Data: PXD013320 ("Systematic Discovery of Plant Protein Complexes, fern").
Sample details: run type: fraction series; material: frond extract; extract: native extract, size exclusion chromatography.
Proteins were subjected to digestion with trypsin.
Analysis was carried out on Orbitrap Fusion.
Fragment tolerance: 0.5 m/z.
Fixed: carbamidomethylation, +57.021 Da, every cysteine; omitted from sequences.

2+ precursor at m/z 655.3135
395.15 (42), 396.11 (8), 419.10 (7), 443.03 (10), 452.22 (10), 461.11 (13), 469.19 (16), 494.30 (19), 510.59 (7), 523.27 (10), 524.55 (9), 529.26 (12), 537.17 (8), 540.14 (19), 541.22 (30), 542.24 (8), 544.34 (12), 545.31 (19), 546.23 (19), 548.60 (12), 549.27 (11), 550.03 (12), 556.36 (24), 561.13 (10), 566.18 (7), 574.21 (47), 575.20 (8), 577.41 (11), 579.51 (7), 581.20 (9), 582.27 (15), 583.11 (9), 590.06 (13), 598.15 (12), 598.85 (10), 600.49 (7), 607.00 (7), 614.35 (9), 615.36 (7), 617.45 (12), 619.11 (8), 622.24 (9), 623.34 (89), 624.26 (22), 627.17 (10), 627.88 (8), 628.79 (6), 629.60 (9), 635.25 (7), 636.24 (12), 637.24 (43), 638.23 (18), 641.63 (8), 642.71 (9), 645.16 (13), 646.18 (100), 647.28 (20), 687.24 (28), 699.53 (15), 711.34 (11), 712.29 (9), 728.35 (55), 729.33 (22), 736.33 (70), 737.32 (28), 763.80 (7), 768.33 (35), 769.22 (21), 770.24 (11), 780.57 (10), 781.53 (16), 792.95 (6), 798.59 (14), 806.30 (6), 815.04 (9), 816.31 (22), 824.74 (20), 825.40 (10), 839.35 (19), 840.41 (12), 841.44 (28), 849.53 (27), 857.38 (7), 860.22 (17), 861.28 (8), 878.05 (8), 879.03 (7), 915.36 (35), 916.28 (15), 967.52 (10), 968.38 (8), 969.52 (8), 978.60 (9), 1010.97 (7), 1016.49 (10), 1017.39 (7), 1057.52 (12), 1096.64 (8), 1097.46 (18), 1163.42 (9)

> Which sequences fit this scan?
SDEEIIEVTM[+15.9949]K
Confidence in the match: high

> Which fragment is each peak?
395.15	y_3
396.11	y_3 M+1
443.03	b_4-H2O
461.11	b_4
494.30	y_4
574.21	b_5
575.20	b_5 M+1
623.34	y_5
624.26	y_5 M+1
646.18	p-H2O^2+
687.24	b_6
736.33	y_6
737.32	y_6 M+1
816.31	b_7
849.53	y_7
915.36	b_8
916.28	b_8 M+1
978.60	y_8
1016.49	b_9
1017.39	b_9 M+1
1163.42	b_10

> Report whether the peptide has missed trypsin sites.
No, none.

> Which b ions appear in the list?
b4, b5, b6, b7, b8, b9 and b10.